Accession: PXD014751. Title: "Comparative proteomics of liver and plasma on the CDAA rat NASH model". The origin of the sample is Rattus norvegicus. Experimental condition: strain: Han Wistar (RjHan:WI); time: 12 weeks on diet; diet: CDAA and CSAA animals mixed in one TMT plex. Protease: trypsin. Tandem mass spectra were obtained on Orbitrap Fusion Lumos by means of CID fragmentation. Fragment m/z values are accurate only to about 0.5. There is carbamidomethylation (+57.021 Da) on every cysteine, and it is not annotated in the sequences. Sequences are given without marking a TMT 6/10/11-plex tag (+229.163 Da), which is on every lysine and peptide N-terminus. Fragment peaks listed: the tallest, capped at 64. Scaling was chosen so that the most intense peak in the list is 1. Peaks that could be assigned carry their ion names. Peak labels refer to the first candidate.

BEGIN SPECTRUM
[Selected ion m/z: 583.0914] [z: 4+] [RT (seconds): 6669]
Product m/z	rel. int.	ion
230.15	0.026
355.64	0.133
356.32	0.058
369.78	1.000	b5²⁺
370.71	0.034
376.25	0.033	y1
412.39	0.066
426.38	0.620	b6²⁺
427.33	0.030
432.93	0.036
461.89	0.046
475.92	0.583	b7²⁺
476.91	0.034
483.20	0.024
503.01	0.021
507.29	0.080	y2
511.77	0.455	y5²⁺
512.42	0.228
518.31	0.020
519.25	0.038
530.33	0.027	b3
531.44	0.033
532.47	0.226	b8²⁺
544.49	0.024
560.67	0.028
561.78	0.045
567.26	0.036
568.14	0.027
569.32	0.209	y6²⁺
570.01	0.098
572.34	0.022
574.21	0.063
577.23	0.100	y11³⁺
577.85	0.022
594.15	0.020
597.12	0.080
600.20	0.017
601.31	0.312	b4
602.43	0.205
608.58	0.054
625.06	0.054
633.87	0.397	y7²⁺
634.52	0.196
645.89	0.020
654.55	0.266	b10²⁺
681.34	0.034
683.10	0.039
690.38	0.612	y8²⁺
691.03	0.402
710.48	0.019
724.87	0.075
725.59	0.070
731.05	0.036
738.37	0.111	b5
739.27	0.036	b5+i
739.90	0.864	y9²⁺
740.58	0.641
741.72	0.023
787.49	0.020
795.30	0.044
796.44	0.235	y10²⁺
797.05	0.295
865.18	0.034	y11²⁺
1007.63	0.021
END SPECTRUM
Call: AQTAHIVLEDGTKMK - 0.99
Calculated mass: 2328.3444 Da; Explained intensity: 64%; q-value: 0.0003; From protein: Carbamoyl-phosphate synthase [ammonia], mitochondrial (Cps1, P07756); Organism: Rattus norvegicus; Order not fixed by the main ion series: A1-T3, G11-K13